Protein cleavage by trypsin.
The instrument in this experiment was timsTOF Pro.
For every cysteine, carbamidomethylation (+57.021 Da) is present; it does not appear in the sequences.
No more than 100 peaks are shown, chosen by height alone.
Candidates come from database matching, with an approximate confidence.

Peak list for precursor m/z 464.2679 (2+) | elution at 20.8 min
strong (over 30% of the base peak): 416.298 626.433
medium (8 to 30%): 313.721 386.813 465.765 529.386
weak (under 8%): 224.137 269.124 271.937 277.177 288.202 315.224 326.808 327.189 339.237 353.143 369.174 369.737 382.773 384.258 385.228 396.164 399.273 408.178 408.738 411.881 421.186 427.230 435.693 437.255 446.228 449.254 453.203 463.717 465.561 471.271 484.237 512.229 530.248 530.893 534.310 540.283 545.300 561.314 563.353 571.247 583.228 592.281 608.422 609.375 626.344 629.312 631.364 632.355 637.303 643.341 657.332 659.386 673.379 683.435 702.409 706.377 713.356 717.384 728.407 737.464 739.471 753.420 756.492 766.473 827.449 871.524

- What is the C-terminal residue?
  Arginine, R.

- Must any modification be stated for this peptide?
  Modifications to report: none.

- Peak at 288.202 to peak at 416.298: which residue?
  Subtraction gives 128.096, which matches the residue mass of lysine (K) (128.095).

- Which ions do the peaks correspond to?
  288.202 = y2 +IR | 416.298 = y3 +K | 529.386 = y4 +I | 626.433 = y5 +P | 313.721 = y5++ | 512.229 = b5 | 753.420 = b7 +KI | 399.273 = y3-NH3 | 737.464 = y6-H2O | 484.237 = a5 | 339.237 = internal PIK

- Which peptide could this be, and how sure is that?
  1) GDEPIKIR | high, 99%

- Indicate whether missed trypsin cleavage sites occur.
  Yes, 1; the enzyme did not cut after K6.

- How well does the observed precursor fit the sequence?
  By calculation the m/z is 464.2665, which means an error of +2.9 ppm.